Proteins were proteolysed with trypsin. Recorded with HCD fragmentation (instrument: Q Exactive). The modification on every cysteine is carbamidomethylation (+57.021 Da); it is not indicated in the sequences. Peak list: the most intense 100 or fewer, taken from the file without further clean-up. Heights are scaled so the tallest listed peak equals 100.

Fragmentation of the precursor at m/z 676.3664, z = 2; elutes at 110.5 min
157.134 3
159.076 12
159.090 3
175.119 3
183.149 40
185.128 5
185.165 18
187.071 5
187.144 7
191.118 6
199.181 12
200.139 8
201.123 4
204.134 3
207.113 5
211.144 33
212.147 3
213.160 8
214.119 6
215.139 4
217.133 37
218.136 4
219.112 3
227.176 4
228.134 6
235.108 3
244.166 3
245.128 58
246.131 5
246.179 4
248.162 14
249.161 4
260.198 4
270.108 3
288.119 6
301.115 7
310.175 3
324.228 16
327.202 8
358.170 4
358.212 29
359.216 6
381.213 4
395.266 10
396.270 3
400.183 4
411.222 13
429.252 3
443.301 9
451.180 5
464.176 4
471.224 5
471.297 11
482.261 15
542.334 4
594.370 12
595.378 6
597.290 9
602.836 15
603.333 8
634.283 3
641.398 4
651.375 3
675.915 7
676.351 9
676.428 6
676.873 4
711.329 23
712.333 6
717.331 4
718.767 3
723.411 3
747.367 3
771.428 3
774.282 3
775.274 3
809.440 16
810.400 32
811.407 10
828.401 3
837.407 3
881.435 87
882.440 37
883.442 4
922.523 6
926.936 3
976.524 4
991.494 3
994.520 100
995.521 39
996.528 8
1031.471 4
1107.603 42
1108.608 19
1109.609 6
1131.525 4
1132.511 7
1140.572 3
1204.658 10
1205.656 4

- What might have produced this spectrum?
  #1 FPIIAVNDAYTK: confident, 99%

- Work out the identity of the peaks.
  y2 at 248.162, y3 at 411.222, y4 at 482.261, y5 at 597.290, y6 at 711.329, y7 at 810.400, y8 at 881.435, y9 at 994.520, y10 at 1107.603, y11 at 1204.658, y11(2+) at 602.836, b2 at 245.128, b3 at 358.212, b4 at 471.297, b5 at 542.334, b6 at 641.398, a2 at 217.133, a4 at 443.301, internal-IA-CO at 157.134, internal-DA-CO at 159.076, internal-PI-CO at 183.149, internal-IA at 185.128, internal-DA at 187.071, internal-II-CO at 199.181, internal-AY-CO at 207.113, internal-PI at 211.144, internal-VN at 214.119, internal-II at 227.176, internal-AY at 235.108, internal-NDA at 301.115, internal-PII at 324.228, internal-PIIA at 395.266, internal-AVND at 400.183, internal-DAYT at 451.180, internal-NDAY at 464.176, internal-PI iso1 at 212.147, a2 iso1 at 218.136, b2 iso1 at 246.131, b3 iso1 at 359.216, internal-PIIA iso1 at 396.270, y11(2+) iso1 at 603.333, y6 iso1 at 712.333, y7 iso1 at 811.407, y8 iso1 at 882.440, y8 iso2 at 883.442, y9 iso1 at 995.521, y9 iso2 at 996.528, y10 iso1 at 1108.608, y10 iso2 at 1109.609, y11 iso1 at 1205.656

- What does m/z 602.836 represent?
  The ion observed at m/z 602.836 is y11(2+). It represents the last 11 residues (PIIAVNDAYTK), charge 2+.

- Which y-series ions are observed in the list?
  y2, y3, y4, y5, y6, y7, y8, y9, y10 and y11.

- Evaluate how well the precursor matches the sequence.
  Since the calculated m/z is 676.3665, the error works out to -0.1 ppm.